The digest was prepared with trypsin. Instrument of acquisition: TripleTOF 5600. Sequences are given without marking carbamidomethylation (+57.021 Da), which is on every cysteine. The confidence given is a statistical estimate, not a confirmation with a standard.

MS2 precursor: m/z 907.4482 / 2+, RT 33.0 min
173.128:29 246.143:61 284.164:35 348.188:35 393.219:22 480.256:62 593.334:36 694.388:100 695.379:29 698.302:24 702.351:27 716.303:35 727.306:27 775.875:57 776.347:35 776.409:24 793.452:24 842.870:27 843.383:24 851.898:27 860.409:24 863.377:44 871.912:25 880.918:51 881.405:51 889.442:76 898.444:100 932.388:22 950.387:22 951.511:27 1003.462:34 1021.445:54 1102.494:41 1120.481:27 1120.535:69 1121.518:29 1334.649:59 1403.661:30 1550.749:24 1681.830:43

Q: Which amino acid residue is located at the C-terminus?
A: Asparagine, written N.

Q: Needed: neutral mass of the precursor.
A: 1812.882 Da, which is the difference m/z − 1.00728 multiplied by 2.

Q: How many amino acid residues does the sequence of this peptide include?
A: Peptide length = 17 residues.

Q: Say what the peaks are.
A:
- a2, 173.128
- y2, 246.143
- y3, 393.219
- y5, 593.334
- y6, 694.388
- b7-H2O, 698.302
- b7, 716.303
- y7-NH3, 776.409
- y7, 793.452
- b8, 863.377
- parent-H2O++, 898.444
- b9-H2O, 932.388
- y9, 951.511
- b10, 1021.445
- b11-H2O, 1102.494
- b11, 1120.535
- b13, 1334.649
- b14-H2O, 1403.661
- b15-H2O, 1550.749
- b16, 1681.830

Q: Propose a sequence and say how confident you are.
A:
- TVAEDAEFSAVTLSFLN	secure, 99%